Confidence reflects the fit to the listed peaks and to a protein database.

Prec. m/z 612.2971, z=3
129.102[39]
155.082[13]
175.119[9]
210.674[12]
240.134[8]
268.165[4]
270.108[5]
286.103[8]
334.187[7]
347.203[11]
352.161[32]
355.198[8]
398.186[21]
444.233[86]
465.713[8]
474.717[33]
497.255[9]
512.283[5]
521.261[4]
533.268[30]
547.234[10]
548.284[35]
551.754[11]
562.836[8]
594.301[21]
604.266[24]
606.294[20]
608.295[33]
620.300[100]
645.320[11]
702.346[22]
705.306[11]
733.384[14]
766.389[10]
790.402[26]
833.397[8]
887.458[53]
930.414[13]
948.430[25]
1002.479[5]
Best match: SSEKDSAKDPGISGEATR - 0.99
Mods: none; Molecular formula: C73H123N23O32; Precursor error: -0.5 ppm; Bond coverage: 12 of 17; From protein: Serine/threonine-protein kinase MRCK gamma (CDC42BPG, Q6DT37); Protein's organism: Homo sapiens; Measured neutral mass: 1833.869 Da; Residues whose order the peaks leave open: S1-E3, S6-A7, G14-E15, A16-T17
Assignments: PG internal 155.082 | y1 175.119 | PGI internal 268.165 | DPG internal 270.108 | b3-H2O 286.103 | y3 347.203 | PGIS internal 355.198 | y9^2 444.233 | b9-H2O^2 465.713 | b9^2 474.717 | y5 533.268 | b5 547.234 | b11^2 551.754 | prec-H2O^3 606.294 | b12^2 608.295 | y6 620.300 | y14^2 702.346 | b7 705.306 | y7 733.384 | y15^2 766.389 | y8 790.402 | b8 833.397 | y9 887.458 | b9-H2O 930.414 | b9 948.430 | y10 1002.479

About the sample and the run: The sample was sourced from Homo sapiens. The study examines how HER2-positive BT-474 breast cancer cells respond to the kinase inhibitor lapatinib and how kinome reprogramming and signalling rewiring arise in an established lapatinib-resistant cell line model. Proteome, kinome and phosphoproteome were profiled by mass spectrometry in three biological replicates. Proteolysis was carried out with trypsin. For these spectra the fragmentation method was HCD.